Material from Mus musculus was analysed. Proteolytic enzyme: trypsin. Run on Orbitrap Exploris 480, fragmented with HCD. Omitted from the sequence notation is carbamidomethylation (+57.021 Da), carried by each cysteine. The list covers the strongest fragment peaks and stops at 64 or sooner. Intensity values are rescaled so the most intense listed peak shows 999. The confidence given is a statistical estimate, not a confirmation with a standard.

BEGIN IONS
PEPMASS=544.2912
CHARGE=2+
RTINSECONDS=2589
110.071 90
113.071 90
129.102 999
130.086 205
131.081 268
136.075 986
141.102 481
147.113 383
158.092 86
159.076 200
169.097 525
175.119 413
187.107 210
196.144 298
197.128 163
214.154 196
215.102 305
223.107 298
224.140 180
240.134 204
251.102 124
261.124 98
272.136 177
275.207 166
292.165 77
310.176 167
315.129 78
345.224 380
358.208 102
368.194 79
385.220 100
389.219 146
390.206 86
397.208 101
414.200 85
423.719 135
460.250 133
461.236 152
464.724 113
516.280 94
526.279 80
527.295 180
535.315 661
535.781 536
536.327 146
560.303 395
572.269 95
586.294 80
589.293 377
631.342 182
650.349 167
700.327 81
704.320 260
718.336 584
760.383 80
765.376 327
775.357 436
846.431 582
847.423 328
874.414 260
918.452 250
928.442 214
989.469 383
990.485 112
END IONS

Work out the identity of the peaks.
y1-NH3 (158.09) | y1 (175.12) | a2 (214.15) | b2-H2O (224.14) | y3 (345.22) | y7++ (423.72) | y4 (460.25) | parent-NH3++ (535.78) | y5-NH3 (572.27) | y5 (589.29) | y6-H2O (700.33) | y6 (718.34) | y7 (846.43)

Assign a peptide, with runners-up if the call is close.
QLKEEDGLR
Certainty: almost certain

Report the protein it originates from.
Vesicle-associated membrane protein-associated protein B (Vapb, Q9QY76), residues 189 to 197.